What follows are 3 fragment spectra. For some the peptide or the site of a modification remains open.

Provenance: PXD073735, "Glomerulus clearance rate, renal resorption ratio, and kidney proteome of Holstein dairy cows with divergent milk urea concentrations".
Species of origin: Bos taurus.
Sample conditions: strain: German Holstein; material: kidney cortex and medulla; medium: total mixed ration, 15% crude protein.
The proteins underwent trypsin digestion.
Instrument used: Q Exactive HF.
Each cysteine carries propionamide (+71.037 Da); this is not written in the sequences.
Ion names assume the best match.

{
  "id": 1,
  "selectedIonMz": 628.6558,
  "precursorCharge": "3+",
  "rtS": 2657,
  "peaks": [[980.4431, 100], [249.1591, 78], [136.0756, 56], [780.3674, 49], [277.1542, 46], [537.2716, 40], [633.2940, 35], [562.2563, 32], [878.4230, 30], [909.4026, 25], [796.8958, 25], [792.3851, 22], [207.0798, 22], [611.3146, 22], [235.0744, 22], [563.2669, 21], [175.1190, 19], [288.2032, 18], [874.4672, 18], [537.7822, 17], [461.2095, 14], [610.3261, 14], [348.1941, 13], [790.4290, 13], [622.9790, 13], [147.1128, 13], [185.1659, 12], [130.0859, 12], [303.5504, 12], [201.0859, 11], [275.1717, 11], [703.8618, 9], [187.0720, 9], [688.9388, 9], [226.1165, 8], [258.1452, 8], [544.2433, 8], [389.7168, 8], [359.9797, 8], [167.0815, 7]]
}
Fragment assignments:
mz,ion
147.1128,y1 +K
275.1717,y2 +Q
874.4672,y7
611.3146,y10^2 +EFA
796.8958,y15^2
878.4230,y16^2 +Y
792.3851,b8
563.2669,b11^2 +FAD
130.0859,y1-NH3
258.1452,y2-NH3
537.7822,y9-H2O^2
622.9790,parent-NH3^3
136.0756,imm Y
Best candidate: KYGASVGEFADKLNEQK - 99%
Precursor mass error: +1.6 ppm
Likely interfering peptide: YLAEFATGNDR, 2+, precursor 628.80. Ions: y1 175.1190, b2 277.1542, b3 348.1941, y4 461.2095, y5 562.2563, y6 633.2940, y7 780.3674, y8 909.4026, y9 980.4431

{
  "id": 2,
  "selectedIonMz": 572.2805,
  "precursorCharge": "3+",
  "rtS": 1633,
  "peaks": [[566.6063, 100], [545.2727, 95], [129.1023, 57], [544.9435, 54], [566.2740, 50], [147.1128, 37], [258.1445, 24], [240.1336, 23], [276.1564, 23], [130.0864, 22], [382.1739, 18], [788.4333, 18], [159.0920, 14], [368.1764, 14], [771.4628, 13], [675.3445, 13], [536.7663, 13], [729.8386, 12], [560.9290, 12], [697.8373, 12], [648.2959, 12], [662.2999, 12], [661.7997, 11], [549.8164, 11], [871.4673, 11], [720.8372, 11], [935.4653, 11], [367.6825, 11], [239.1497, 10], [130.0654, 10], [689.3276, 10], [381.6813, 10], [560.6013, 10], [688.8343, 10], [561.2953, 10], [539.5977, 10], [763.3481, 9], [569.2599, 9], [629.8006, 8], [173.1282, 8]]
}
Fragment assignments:
mz,ion
147.1128,y1 +K
276.1564,y2 +E
675.3445,y5 +NWV
788.4333,y6 +I
935.4653,y7 +M[+15.9949]
536.7663,y8^2 +H
729.8386,y11^2 +EQE
129.1023,y1-H2O
130.0864,y1-NH3
258.1445,y2-H2O
871.4673,y7-CH4SO
697.8373,y11-CH4SO^2
720.8372,y11-H2O^2
239.1497,b2-H2O
240.1336,b2-NH3
381.6813,b6-H2O^2
382.1739,b6-NH3^2
569.2599,b9-NH3^2
661.7997,b10-H2O^2
662.2999,b10-NH3^2
566.2740,parent-H2O^3
566.6063,parent-NH3^3
159.0920,imm W
Best candidate: QKEQEHM[+15.9949]INWVEK - 99%
Precursor mass error: +3.0 ppm

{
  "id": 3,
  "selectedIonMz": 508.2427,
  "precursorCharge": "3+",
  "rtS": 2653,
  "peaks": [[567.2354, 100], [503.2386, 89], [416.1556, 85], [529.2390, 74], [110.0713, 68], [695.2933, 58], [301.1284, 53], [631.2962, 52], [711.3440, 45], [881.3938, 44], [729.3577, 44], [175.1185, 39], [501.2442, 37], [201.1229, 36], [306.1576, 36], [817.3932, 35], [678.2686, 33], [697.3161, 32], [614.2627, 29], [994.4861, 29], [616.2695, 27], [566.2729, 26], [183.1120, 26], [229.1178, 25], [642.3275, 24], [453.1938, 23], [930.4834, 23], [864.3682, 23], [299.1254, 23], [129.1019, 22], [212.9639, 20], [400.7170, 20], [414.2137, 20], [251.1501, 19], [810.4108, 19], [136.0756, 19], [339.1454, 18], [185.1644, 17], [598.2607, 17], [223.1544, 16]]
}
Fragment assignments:
mz,ion
175.1185,y1 +R
306.1576,y2 +M
453.1938,y3 +M[+15.9949]
567.2354,y4 +N
695.2933,y5 +Q
881.3938,y7 +SV
994.4861,y8 +I
566.2729,y9^2 +H
229.1178,b2 +LD
529.2390,b4 +YH
642.3275,b5 +I
729.3577,b6 +S
503.2386,y4-CH4SO
631.2962,y5-CH4SO
678.2686,y5-NH3
817.3932,y7-CH4SO
864.3682,y7-NH3
930.4834,y8-CH4SO
711.3440,b6-H2O
810.4108,b7-H2O
201.1229,a2
501.2442,a4
223.1544,int(HI-CO)
251.1501,int(HI)
301.1284,int(YH)
414.2137,int(YHI)
416.1556,int(DYH)
110.0713,imm H
136.0756,imm Y
Best candidate: LDYHISVQNM[+15.9949]MR - 70%; else LDYHISVQNMM[+15.9949]R - 30%
These differ only in where the modification sits.